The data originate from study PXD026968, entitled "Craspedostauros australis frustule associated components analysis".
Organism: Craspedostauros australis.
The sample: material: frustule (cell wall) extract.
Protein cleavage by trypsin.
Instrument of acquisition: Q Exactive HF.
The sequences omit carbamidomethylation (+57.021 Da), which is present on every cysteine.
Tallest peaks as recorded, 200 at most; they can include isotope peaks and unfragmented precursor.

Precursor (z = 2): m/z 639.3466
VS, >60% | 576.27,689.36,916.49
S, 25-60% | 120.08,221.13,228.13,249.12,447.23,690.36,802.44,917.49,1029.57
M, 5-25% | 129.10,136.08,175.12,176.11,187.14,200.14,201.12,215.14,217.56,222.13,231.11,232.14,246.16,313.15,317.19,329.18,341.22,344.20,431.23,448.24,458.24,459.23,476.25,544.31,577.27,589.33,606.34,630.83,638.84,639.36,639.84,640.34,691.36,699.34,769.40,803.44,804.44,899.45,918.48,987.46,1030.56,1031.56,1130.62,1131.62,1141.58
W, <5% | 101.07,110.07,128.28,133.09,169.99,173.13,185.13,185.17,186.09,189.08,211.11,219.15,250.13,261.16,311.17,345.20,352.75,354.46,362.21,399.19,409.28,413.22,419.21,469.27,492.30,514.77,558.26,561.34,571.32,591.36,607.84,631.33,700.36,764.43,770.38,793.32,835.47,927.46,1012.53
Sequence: FTINLLESQGR - 99%
Formula: C56H92N16O18 | Calculated monoisotopic mass: 1276.6776 Da | Explained intensity: 70% | Bond coverage: 9 of 10 | From protein: DUF7467 domain-containing protein (CAUS1442_LOCUS3012, A0A7R9WPN3)
Assigned peaks:
y1 +R	175.12
y2 +G	232.14
y4 +SQ	447.23
y5 +E	576.27
y6 +L	689.36
y7 +L	802.44
y8 +N	916.49
y9 +I	1029.57
y10 +T	1130.62
b2 +FT	249.12
b3 +I	362.21
b4 +N	476.25
y5-H2O	558.26
y8-NH3	899.45
y9-NH3	1012.53
b2-H2O	231.11
b3-H2O	344.20
b4-H2O	458.24
b4-NH3	459.23
b5-H2O	571.32
a2	221.13
precursor-NH3²⁺	630.83
int. TI-CO	187.14
int. IN-CO	200.14
int. TI	215.14
int. IN	228.13
int. TIN	329.18
int. INL	341.22
immonium Q	101.07
immonium F	120.08
a2 M+1	222.13
b2 M+1	250.13
b3-H2O M+1	345.20
y4 M+1	448.24
y5 M+1	577.27
precursor-NH3²⁺ M+1	631.33
y6 M+1	690.36
y8 M+1	917.49
y10 M+1	1131.62